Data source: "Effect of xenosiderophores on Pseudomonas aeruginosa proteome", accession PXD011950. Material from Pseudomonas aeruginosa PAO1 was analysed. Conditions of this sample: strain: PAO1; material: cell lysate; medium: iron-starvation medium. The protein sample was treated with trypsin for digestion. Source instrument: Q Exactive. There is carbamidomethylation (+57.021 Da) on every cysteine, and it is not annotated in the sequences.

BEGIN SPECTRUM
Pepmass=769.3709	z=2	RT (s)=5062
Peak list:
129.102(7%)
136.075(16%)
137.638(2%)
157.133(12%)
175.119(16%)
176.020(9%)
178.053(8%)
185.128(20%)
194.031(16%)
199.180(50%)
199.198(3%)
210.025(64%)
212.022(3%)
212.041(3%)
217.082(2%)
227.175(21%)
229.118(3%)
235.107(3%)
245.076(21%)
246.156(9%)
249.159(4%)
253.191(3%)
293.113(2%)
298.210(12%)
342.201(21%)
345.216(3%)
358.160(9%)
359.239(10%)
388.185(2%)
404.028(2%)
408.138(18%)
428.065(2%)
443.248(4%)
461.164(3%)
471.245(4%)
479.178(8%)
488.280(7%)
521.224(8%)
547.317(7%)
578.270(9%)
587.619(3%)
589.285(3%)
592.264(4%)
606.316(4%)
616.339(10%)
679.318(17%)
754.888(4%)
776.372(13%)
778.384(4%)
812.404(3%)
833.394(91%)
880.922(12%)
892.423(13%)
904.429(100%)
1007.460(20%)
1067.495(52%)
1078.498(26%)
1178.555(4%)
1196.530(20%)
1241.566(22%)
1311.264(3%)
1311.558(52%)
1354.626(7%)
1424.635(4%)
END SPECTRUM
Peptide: LLDEYAGCQELAR, 99%
Mods: only the fixed ones; Formula: C65H104N18O23S; Monoisotopic mass: 1536.7242 Da; Explained intensity: 66%; Bond coverage: 12 of 12; Protein: DNA repair protein RecN (recN, Q9HV41); Protein positions: 145-157; Order not shown by the fragments: none
Annotation:
  136.075 immonium Y
  157.133 internal-LA-CO
  175.119 y1+
  185.128 internal-LA
  199.180 a2+
  217.082 internal-DE-CO
  227.175 b2+
  229.118 internal-LD
  235.107 internal-YA
  245.076 internal-DE
  246.156 y2+
  293.113 internal-EY
  342.201 b3+
  358.160 internal-LDE
  359.239 y3+
  408.138 internal-DEY
  443.248 a4+
  471.245 b4+
  479.178 internal-DEYA
  488.280 y4+
  521.224 internal-LDEY
  616.339 y5+
  776.372 y6+
  833.394 y7+
  904.429 y8+
  1067.495 y9+
  1196.530 y10+
  1311.558 y11+
  1424.635 y12+